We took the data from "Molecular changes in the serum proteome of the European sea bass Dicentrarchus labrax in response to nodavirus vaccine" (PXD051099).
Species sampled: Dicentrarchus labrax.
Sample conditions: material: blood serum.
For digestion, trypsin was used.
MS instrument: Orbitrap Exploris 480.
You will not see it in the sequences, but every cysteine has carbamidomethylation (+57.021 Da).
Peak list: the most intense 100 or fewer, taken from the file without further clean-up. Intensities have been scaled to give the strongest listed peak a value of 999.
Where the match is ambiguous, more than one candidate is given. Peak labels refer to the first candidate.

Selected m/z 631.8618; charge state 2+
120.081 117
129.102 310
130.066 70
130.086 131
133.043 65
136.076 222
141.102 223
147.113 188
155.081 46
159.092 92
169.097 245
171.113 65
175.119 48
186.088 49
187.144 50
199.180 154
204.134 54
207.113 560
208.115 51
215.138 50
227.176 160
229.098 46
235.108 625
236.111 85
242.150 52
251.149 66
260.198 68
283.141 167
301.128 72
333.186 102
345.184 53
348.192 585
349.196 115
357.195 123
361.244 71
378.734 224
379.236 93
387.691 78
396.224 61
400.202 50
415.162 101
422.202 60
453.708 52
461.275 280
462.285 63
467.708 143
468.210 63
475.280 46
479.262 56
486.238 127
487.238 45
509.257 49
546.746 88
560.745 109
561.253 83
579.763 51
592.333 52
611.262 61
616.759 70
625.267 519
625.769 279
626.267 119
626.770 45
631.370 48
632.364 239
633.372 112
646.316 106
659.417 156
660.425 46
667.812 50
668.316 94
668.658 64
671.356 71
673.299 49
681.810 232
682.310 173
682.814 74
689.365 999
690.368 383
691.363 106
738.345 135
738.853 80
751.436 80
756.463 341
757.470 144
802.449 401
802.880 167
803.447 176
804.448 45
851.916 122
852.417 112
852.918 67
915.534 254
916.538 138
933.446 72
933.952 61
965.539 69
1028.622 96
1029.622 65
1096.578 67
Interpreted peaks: 120.081 [imm(F)], 129.102 [y1-H2O], 130.086 [y1-NH3], 147.113 [y1], 204.134 [y2], 207.113 [a2], 208.115 [a2 isotope], 235.108 [b2], 236.111 [b2 isotope], 345.184 [y6++], 348.192 [b3], 349.196 [b3 isotope], 357.195 [internal PMK], 461.275 [b4], 486.238 [internal PMKE], 487.238 [internal PMKE isotope], 671.356 [y6-H2O], 689.365 [y6], 690.368 [y6 isotope], 802.449 [b7], 803.447 [b7 isotope], 804.448 [b7 2nd isotope], 915.534 [y8], 916.538 [y8 isotope], 1028.622 [y9], 1029.622 [y9 isotope]
Interpretation: SFIIIPMKEGK [firm, 99%]
PTMs: none; Formula: C59H99N13O15S; Precursor error: -1.1 ppm; Matched intensity: 44%; Bond coverage: 7 of 10; Protein: Complement C3 (LOC127354389, A0A8C4HN87); Location: 881-891; Neutral mass: 1261.709 Da; Peptide ends: one end was not made by the enzyme